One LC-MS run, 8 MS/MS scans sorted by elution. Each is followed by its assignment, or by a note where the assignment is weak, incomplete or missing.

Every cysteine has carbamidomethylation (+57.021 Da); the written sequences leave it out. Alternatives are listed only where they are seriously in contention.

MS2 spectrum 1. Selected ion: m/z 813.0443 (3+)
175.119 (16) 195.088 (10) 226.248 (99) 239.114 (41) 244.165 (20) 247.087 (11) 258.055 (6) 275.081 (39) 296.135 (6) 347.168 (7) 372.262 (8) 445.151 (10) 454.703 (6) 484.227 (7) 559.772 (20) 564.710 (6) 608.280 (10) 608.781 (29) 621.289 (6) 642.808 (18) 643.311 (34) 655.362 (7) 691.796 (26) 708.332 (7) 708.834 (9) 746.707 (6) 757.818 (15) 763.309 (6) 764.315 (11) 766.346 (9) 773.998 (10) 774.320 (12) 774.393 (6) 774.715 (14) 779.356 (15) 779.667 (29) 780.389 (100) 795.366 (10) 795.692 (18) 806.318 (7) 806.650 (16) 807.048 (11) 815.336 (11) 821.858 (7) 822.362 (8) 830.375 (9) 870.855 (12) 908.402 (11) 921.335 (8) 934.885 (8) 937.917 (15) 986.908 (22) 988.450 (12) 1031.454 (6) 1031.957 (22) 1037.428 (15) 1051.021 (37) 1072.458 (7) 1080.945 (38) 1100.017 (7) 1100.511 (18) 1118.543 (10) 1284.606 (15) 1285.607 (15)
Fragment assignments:
244.165 y2
372.262 y3
655.362 y11^2
1100.017 y19^2
239.114 b2
296.135 b3
564.710 b10^2
1051.021 y19-98^2
780.389 parent-98^3
807.048 parent-18^3
Possible peptides:
* THGS[Phospho]GSSYRDPLLQNQEDKPK (40%)
* THGSGS[Phospho]SYRDPLLQNQEDKPK (30%)
* THGSGSS[Phospho]YRDPLLQNQEDKPK (15%)
The fragments leave the site open.

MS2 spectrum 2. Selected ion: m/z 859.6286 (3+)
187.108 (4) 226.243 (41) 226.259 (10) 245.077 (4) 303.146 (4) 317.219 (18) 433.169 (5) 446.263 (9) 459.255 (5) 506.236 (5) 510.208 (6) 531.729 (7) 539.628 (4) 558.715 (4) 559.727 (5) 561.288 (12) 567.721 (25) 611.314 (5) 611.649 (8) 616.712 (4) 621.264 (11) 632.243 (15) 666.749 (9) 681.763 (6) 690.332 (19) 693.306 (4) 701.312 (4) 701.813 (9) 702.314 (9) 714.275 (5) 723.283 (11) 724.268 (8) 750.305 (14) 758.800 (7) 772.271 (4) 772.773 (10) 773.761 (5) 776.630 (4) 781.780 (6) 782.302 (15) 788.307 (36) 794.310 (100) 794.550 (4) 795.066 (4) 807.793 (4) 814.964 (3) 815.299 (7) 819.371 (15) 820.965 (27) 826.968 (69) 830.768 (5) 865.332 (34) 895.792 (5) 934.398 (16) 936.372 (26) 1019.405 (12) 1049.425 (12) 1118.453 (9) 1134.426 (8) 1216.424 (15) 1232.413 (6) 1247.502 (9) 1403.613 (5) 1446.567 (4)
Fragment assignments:
317.219 y3
446.263 y4
561.288 y5
690.332 y6
819.371 y7
934.398 y8
1049.425 y9
1216.424 y10
506.236 b4
621.264 b5
750.305 b6
865.332 b7
433.169 b7^2
936.372 b8
1232.413 b10
616.712 b10^2
1118.453 y10-98
559.727 y10-98^2
1247.502 y11-98
681.763 y12-98^2
772.271 y13-98^2
807.793 y14-98^2
303.146 b2-17
1019.405 b9-98
510.208 b9-98^2
1134.426 b10-98
567.721 b10-98^2
632.243 b11-98^2
830.768 b14-98^2
826.968 parent-98^3
245.077 ED internal
Possible peptides:
* YRGEDEDAT[Phospho]DES[Phospho]DDEEDEGLK (99%)
Formula: C95H143N25O55P2 | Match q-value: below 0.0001

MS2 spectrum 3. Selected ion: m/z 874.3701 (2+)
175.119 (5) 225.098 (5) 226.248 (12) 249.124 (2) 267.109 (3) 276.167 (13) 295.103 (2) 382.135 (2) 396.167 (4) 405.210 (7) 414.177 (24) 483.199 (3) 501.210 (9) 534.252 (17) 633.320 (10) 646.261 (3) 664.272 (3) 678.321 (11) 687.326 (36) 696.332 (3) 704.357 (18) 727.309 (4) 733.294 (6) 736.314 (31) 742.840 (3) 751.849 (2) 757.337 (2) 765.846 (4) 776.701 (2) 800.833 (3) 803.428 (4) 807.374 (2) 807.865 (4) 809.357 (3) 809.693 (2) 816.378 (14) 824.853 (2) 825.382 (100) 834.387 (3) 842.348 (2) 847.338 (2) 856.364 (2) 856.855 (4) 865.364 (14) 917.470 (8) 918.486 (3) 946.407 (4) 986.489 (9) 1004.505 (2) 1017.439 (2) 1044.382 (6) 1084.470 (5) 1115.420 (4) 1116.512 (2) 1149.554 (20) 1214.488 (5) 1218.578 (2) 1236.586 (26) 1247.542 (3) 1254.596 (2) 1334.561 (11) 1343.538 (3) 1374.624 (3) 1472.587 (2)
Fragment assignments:
175.119 y1
276.167 y2
405.210 y3
534.252 y4
633.320 y5
704.357 y6
803.428 y7
917.470 y8
1084.470 y9
1247.542 y10
1334.561 y11
736.314 y12^2
800.833 y13^2
414.177 b3
501.210 b4
664.272 b5
1044.382 b8
1115.420 b9
1214.488 b10
1343.538 b11
687.326 y6-17
986.489 y9-98
1149.554 y10-98
1236.586 y11-98
727.309 y12-18^2
751.849 y13-98^2
396.167 b3-18
483.199 b4-18
646.261 b5-18
733.294 b6-98
847.338 b7-98
946.407 b8-98
1017.439 b9-98
1116.512 b10-98
249.124 a2
825.382 parent-98^2
865.364 parent-18^2
225.098 HS internal
267.109 EH internal
Possible peptides:
* FEHSYS[Phospho]NVAVEETR (99%)
Formula: C72H107N20O29P | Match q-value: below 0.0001

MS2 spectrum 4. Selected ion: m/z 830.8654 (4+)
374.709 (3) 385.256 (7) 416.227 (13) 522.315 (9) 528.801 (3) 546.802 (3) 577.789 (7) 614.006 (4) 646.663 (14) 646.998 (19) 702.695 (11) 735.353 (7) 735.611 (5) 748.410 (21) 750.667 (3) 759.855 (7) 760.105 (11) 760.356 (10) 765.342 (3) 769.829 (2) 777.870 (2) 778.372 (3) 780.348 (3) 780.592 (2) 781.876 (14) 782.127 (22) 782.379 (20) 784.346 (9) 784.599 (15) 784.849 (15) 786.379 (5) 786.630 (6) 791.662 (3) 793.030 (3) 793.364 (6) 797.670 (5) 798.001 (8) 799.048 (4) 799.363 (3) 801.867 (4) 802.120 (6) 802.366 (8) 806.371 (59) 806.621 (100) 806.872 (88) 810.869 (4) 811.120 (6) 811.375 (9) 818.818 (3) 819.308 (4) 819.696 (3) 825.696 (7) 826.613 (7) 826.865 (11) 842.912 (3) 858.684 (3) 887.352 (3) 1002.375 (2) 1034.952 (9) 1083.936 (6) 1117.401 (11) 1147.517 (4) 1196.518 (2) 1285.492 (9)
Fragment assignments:
385.256 y3
522.315 y4
748.410 y6
374.709 y6^2
577.789 y9^2
842.912 y14^2
646.663 y16^3
735.353 y18^3
784.346 y26^4
887.352 b8
1002.375 b9
1117.401 b10
818.818 b14^2
1083.936 b19^2
1196.518 b21^2
416.227 y7-98^2
528.801 y9-98^2
1285.492 b12-98
769.829 b14-98^2
1034.952 b19-98^2
1147.517 b21-98^2
806.371 parent-98^4
826.613 parent-17^4
646.998 y16^3+i
784.599 y26^4+i
784.849 y26^4+2i
806.621 parent-98^4+i
806.872 parent-98^4+2i
826.865 parent-17^4+i
Possible peptides:
* ADQRGDEDDDVS[Phospho]PRPFGTQPKT[Phospho]PEHPLR (90%)
Formula: C133H208N42O54P2 | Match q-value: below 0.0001

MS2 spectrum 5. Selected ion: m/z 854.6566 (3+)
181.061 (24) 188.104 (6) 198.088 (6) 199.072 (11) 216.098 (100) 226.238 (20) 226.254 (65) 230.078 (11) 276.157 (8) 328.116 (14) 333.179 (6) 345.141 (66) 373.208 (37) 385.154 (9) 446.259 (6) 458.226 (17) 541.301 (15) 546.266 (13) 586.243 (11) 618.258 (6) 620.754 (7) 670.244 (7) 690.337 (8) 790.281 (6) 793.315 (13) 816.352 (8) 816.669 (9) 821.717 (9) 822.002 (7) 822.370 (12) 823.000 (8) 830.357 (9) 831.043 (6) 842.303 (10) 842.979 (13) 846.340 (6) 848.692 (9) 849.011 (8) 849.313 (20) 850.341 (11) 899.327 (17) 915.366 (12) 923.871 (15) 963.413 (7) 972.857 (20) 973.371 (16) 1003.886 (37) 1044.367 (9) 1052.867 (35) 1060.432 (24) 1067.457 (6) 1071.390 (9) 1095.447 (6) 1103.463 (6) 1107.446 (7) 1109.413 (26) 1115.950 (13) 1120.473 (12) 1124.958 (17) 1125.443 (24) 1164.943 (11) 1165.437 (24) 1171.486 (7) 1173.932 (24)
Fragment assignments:
276.157 y2
373.208 y3
541.301 y5
1171.486 y10
586.243 y10^2
842.303 y14^2
899.327 y15^2
972.857 y16^2
1052.867 y17^2
1109.413 y18^2
1173.932 y19^2
216.098 b2
345.141 b3
458.226 b4
618.258 b5
1095.447 b9
620.754 y11-98^2
790.281 y13-17^2
793.315 y14-98^2
850.341 y15-98^2
923.871 y16-98^2
1003.886 y17-98^2
1044.367 y17-17^2
1060.432 y18-98^2
1124.958 y19-98^2
1164.943 y19-18^2
1165.437 y19-17^2
198.088 b2-18
199.072 b2-17
328.116 b3-17
188.104 a2
822.002 parent-98^3
230.078 ND internal
Possible peptides:
* SQELCFNSEES[Phospho]PNDHS[Phospho]PAPEK (98%)
Formula: C99H150N28O46P2S | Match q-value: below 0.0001

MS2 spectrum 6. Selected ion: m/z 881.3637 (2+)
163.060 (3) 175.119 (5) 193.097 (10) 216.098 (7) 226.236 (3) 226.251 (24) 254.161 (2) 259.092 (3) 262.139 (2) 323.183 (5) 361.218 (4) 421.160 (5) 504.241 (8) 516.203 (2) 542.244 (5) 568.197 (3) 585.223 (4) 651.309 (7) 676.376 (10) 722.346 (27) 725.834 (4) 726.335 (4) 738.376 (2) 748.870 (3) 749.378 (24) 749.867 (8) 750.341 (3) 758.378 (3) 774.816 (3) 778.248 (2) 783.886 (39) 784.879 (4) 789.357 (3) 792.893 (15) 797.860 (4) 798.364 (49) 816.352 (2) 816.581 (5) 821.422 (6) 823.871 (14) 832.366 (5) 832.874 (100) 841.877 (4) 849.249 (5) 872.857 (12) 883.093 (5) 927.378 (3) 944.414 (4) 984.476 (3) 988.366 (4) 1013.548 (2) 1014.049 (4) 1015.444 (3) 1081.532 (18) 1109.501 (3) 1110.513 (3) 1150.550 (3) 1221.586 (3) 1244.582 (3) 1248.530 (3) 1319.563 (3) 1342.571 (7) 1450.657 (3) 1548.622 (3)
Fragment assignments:
175.119 y1
361.218 y3
676.376 y6
797.860 y14^2
421.160 b3
748.870 y14-98^2
789.357 y14-17^2
323.183 b3-98
988.366 b9-98
832.366 parent-98^2
872.857 parent-17^2
Possible peptides:
* S[Phospho]PRPGSPCS[Phospho]PAFSVR (70%)
* S[Phospho]PRPGS[Phospho]PCSPAFSVR (20%)
The fragments leave the site open.

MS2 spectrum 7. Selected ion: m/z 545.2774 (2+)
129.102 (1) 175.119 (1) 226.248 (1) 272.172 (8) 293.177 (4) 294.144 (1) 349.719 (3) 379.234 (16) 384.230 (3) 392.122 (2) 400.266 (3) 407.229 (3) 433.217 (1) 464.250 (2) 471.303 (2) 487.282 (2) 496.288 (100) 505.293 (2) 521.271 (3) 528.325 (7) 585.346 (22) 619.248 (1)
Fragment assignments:
175.119 y1
272.172 y2
400.266 y3
471.303 y4
528.325 y5
585.346 y6
293.177 y6^2
349.719 y7^2
433.217 y8^2
392.122 b3
619.248 b6
384.230 y8-98^2
294.144 b3-98
407.229 b4-98
464.250 b5-98
521.271 b6-98
496.288 parent-98^2
Possible peptides:
* [Gln->pyro-Glu]-QLS[Phospho]LGGAKPR (99%)
Formula: C44H77N14O16P | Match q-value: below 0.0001

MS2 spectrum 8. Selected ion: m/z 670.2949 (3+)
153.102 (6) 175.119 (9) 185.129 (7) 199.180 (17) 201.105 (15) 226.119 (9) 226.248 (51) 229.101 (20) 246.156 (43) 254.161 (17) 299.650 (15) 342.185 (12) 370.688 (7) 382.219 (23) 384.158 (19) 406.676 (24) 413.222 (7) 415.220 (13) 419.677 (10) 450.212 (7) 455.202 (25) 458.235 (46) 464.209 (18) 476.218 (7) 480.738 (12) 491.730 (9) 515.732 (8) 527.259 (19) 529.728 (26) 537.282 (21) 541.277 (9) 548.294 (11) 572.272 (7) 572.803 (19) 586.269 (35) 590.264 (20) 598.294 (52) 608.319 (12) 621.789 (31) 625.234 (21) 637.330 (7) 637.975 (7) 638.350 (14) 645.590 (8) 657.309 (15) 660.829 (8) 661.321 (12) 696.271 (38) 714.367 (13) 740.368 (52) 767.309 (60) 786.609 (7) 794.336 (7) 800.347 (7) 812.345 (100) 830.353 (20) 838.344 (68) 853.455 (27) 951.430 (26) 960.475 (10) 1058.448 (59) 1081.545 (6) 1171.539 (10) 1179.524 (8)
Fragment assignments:
175.119 y1
246.156 y2
458.235 y4
625.234 y5
696.271 y6
767.309 y7
384.158 y7^2
838.344 y8
419.677 y8^2
951.430 y9
476.218 y9^2
1179.524 y11
590.264 y11^2
254.161 b2
382.219 b3
830.353 b7
464.209 b8^2
1058.448 b9
529.728 b9^2
1171.539 b10
586.269 b10^2
621.789 b11^2
657.309 b12^2
527.259 y5-98
598.294 y6-98
299.650 y6-98^2
740.368 y8-98
370.688 y8-98^2
853.455 y9-98
1081.545 y11-98
541.277 y11-98^2
548.294 b5-98
812.345 b7-18
406.676 b7-18^2
415.220 b8-98^2
455.202 b8-18^2
960.475 b9-98
480.738 b9-98^2
537.282 b10-98^2
572.803 b11-98^2
608.319 b12-98^2
185.129 LA internal
201.105 PM-28 internal
226.119 PQ internal
229.101 PM internal
342.185 PML internal
413.222 PMLA internal
Possible peptides:
* RPQPS[Phospho]PSPMLAAAS[Phospho]PDAR (95%)
Formula: C78H131N25O31P2S | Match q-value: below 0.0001

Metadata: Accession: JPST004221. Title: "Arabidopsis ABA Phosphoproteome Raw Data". The biological source of the sample is Arabidopsis thaliana. Proteolysis was carried out with trypsin. MS instrument: Q Exactive | fragmentation: HCD.